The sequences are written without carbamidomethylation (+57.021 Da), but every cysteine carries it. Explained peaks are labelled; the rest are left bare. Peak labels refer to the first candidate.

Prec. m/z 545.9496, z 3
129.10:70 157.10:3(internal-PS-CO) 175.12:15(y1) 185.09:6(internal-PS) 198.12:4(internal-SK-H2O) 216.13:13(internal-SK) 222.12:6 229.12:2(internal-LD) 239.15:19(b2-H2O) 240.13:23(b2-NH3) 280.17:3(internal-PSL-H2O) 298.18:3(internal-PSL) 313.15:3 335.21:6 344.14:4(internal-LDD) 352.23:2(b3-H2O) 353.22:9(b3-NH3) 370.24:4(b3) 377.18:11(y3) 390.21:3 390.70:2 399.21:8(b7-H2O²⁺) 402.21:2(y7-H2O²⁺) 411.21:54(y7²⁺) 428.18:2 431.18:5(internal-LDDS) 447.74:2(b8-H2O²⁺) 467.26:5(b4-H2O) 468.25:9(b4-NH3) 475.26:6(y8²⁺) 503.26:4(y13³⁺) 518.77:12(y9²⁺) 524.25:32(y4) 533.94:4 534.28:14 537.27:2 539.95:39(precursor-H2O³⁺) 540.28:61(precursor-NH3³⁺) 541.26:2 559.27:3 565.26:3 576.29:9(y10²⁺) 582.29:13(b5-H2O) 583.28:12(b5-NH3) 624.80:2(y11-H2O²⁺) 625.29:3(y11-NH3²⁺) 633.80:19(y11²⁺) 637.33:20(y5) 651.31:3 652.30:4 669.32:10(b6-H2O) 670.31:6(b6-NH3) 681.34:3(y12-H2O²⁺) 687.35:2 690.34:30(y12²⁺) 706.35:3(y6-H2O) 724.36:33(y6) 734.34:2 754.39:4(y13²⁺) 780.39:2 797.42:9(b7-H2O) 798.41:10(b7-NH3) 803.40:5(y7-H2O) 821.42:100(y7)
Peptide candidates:
- QKLDDSKPSLFSDR, 99%
Modifications: none
Matched intensity: 83%
Bond coverage: 12 of 13
Measured neutral mass: 1634.827 Da
Stretches of unproven order: S12-D13

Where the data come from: Sample details: run type: standard. Fragmentation: HCD. Material: synthetic peptides.